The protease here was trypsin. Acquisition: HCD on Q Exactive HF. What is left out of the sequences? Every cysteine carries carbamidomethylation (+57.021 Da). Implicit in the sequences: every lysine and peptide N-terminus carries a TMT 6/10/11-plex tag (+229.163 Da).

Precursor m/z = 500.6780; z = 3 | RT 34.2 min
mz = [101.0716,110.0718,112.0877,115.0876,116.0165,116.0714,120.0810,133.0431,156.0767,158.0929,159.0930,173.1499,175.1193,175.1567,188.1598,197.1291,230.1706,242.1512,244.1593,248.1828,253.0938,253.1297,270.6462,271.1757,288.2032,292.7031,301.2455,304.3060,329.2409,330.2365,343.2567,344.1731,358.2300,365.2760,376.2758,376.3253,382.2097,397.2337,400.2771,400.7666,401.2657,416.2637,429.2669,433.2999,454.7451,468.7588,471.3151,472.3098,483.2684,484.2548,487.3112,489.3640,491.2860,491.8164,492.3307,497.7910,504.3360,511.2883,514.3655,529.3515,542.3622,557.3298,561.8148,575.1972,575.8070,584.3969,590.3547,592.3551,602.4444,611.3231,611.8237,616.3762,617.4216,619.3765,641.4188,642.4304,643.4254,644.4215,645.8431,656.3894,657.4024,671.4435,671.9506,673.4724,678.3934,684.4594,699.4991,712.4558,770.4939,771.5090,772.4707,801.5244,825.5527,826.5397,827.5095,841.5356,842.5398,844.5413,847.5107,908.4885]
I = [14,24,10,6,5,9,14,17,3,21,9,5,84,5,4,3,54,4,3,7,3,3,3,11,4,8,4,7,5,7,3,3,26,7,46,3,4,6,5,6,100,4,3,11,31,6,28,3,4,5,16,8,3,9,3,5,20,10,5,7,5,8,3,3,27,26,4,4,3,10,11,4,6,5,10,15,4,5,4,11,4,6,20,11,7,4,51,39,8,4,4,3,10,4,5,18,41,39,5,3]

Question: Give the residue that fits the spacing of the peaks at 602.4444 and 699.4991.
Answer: With a residue mass of 97.0528, proline (P) matches the gap of 97.0547.

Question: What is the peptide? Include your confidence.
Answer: VKDPLIK
Est. probability: 0.90

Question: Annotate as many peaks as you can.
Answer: 230.17 = cleaved tag, 301.25 = a1, 329.24 = b1, 376.28 = y1, 401.27 = b3²⁺, 489.36 = y2, 602.44 = y3, 699.50 = y4, 801.52 = b3

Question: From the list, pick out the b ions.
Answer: b1 and b3.

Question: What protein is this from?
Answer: Gamma-aminobutyric acid receptor subunit alpha-1 (Gabra1, P62813), residues 356 to 362.